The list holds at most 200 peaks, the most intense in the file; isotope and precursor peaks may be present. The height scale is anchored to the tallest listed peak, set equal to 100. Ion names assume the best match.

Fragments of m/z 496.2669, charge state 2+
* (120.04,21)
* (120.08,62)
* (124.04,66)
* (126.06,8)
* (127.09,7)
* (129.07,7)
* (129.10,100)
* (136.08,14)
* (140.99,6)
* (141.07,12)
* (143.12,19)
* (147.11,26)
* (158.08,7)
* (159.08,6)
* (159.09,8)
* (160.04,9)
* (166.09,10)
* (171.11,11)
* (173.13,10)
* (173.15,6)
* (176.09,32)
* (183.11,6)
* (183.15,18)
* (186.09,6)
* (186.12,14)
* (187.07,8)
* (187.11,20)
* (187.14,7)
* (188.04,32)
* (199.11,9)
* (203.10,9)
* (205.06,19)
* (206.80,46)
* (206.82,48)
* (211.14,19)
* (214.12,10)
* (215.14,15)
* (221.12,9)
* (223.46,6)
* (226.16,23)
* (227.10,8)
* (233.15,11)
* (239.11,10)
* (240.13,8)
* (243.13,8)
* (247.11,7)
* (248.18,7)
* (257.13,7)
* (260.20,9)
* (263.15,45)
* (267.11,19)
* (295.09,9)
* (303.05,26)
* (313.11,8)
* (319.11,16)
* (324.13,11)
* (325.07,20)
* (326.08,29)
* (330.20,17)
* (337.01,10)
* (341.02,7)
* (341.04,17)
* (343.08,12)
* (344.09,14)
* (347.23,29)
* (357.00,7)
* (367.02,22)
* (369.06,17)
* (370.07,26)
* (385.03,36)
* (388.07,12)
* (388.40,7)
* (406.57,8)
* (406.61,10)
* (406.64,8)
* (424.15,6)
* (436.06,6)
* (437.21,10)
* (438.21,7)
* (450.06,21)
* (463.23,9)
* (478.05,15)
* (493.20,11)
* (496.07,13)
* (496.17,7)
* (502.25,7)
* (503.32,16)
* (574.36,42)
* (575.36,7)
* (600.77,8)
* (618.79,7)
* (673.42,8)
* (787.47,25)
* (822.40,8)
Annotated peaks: y1 +K = 147.11; y2 +L = 260.20; y3 +S = 347.23; y5 +GV = 503.32; y6 +A = 574.36; y7 +V = 673.42; y8 +N = 787.47; b2 +GM(+15.99) = 205.06; b3 +N = 319.11; y1-H2O = 129.10; y3-NH3 = 330.20; b2-CH4SO = 141.07; y6 isotope = 575.36
Possible identities: {"GM(+15.99)NVAGVSLK": "90%"}
PTMs: oxidation on M2; Monoisotopic mass: 990.5168 Da; Precursor mass error: +2.4 ppm; Explained intensity: 21%; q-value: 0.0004; Protein: L-lactate dehydrogenase A chain (LDHA, P00338); Position in protein: 203-212; Species: Homo sapiens; Specificity: one end was not made by the enzyme; Order not fixed by the main ion series: G1-M2, G6-V7

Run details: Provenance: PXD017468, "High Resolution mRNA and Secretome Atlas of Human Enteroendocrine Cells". Species: Homo sapiens. Experimental condition: material: organoid conditioned medium; treatment: forskolin; dose: 10 µM; time: 24 h secretion after 5 days differentiation; extract: 10 kDa filtrate, endogenous peptides. Protease used: trypsin. These are HCD spectra acquired on Q Exactive HF.